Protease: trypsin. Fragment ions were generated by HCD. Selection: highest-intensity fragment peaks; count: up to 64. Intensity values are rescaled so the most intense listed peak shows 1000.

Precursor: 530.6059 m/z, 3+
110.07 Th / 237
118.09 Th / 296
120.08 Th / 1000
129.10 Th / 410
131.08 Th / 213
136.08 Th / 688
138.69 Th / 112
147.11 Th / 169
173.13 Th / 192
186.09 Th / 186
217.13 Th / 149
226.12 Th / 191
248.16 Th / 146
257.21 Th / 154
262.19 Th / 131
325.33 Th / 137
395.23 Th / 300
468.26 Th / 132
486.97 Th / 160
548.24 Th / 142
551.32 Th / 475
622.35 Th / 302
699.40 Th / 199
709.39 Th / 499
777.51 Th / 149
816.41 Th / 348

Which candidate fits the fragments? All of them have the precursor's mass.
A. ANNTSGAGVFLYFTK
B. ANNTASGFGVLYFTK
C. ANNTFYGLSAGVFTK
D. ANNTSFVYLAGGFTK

ANNTFYGLSAGVFTK (C). The number of matched b and y ions is 4 for A, 4 for B, 8 for C and 4 for D.

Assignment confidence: confident
What each peak is: 120.08 (F immonium), 129.10 (y1-H2O), 136.08 (Y immonium), 147.11 (y1), 186.09 (b2), 248.16 (y2), 395.23 (y3), 548.24 (b5), 551.32 (y5), 622.35 (y6), 709.39 (y7)